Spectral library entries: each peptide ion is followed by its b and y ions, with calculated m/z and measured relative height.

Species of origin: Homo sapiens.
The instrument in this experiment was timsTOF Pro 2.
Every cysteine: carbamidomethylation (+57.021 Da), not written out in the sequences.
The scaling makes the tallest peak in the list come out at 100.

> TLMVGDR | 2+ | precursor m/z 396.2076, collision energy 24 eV
215.139;14%[b2+] 346.180;11%[b3+] 347.167;15%[y3+] 446.236;28%[y4+] 577.276;100%[y5+] 690.360;8%[y6+]

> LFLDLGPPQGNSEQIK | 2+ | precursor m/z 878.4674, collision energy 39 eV
260.197;68%[y2+] 261.160;49%[b2+] 388.255;38%[y3+] 489.271;100%[b4+] 602.355;61%[b5+] 604.330;18%[y5+] 659.376;70%[b6+] 718.373;35%[y6+] 775.394;36%[y7+] 853.482;32%[b8+]
903.453;8%[y8+] 981.540;60%[b9+] 1000.506;8%[y9+] 1097.559;69%[y10+] 1154.580;35%[y11+] 1267.664;42%[y12+] 1496.738;29%[b14+]

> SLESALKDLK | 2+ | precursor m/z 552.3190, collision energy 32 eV
260.197;18%[y2+] 375.224;43%[y3+] 417.198;21%[b4+] 488.235;14%[b5+] 503.319;29%[y4+] 616.403;29%[y5+] 687.440;53%[y6+] 774.472;50%[y7+] 844.441;59%[b8+] 903.515;100%[y8+]
957.525;23%[b9+]

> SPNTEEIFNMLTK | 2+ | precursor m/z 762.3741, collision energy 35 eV
248.160;79%[y2+] 400.183;94%[b4+] 492.285;97%[y4+] 529.225;66%[b5+] 606.328;90%[y5+] 658.268;90%[b6+] 753.396;90%[y6+] 771.352;100%[b7+] 866.480;94%[y7+] 918.420;62%[b8+]
995.523;69%[y8+] 1032.463;64%[b9+] 1124.566;48%[y9+] 1163.504;52%[b10+] 1225.613;39%[y10+] 1276.588;58%[b11+] 1339.656;24%[y11+]

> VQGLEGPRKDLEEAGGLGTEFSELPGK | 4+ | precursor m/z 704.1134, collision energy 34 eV
204.134;22%[y2+] 228.134;23%[b2+] 285.156;33%[b3+] 301.187;42%[y3+] 414.271;64%[y4+] 504.256;39%[y9++] 527.282;35%[b5+] 543.314;20%[y5+] 589.309;36%[y11++] 630.346;44%[y6+]
661.857;39%[b12++] 681.849;42%[y14++] 726.378;17%[b13++] 761.897;19%[b14++] 777.414;100%[y7+] 790.407;39%[b15++] 818.918;61%[b16++] 875.460;21%[b17++] 903.971;19%[b18++] 906.457;44%[y8+]
954.495;31%[b19++] 1007.504;23%[y9+] 1019.016;67%[b20++] 1064.526;11%[y10+] 1080.580;5%[b10+] 1092.550;31%[b21++] 1136.066;26%[b22++] 1144.082;5%[y22++] 1200.588;31%[b23++] 1234.631;18%[y12+]
1579.807;5%[b15+]

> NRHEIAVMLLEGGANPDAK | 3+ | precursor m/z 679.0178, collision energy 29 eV
430.230;78%[y4+] 476.245;32%[b8++] 532.787;99%[b9++] 544.273;48%[y5+] 589.329;100%[b10++] 615.310;70%[y6+] 650.337;46%[b5+] 653.850;66%[b11++] 682.361;52%[b12++] 729.353;38%[y8+]
820.442;12%[b7+] 858.395;100%[y9+] 951.483;43%[b8+] 971.479;29%[y10+] 1064.567;22%[b9+]

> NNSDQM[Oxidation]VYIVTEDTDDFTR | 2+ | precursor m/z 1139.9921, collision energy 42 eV
276.167;52%[y2+] 423.235;100%[y3+] 431.152;57%[b4+] 538.262;46%[y4+] 706.246;79%[b6+] 805.315;36%[b7+] 869.364;49%[y7+] 968.378;63%[b8+] 1081.462;51%[b9+] 1099.454;30%[y9+]
1180.530;51%[b10+] 1198.522;50%[y10+]

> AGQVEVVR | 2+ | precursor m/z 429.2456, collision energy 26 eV
257.124;5%[b3+] 274.187;9%[y2+] 356.193;6%[b4+] 373.256;21%[y3+] 502.298;56%[y4+] 601.367;100%[y5+] 683.372;5%[b7+] 729.425;25%[y6+] 786.447;19%[y7+]